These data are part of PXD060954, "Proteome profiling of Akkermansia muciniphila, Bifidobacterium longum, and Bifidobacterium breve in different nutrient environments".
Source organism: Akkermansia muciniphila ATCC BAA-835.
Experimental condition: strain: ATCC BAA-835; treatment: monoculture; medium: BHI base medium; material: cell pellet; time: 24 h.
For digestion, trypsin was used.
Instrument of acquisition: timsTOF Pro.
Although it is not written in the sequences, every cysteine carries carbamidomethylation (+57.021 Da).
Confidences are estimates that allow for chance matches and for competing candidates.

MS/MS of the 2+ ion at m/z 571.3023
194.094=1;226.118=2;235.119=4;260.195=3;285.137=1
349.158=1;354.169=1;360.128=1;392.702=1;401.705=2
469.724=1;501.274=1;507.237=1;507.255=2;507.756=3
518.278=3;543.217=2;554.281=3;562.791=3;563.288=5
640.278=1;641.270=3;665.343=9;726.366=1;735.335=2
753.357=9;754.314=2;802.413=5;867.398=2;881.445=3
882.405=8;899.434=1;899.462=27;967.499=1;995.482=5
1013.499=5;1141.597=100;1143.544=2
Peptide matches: {"KNPHFEELK": "high, 99%"}
PTMs: none | Chemical formula: C52H80N14O15 | Precursor mass error: -2.4 ppm | Source protein: Transcription termination factor Rho (rho, B2UQ10) | Taxon: Akkermansia muciniphila | Measured neutral mass: 1140.590 Da | Residues whose order the peaks leave open: none
Labelled peaks:
194.094=1 <none>;226.118=2 <b2-NH3>;235.119=4 <none>;260.195=3 <y2>;285.137=1 <none>
349.158=1 <int(NPH)>;354.169=1 <none>;360.128=1 <none>;392.702=1 <y6-H2O²⁺>;401.705=2 <y6²⁺>
469.724=1 <none>;501.274=1 <none>;507.237=1 <none>;507.255=2 <y8²⁺>;507.756=3 <none>
518.278=3 <y4>;543.217=2 <int(HFEE)>;554.281=3 <none>;562.791=3 <p-NH3²⁺>;563.288=5 <none>
640.278=1 <none>;641.270=3 <none>;665.343=9 <y5>;726.366=1 <none>;735.335=2 <none>
753.357=9 <b6>;754.314=2 <none>;802.413=5 <y6>;867.398=2 <none>;881.445=3 <y7-H2O>
882.405=8 <b7>;899.434=1 <none>;899.462=27 <y7>;967.499=1 <a8>;995.482=5 <b8>
1013.499=5 <y8>;1141.597=100 <p>;1143.544=2 <none>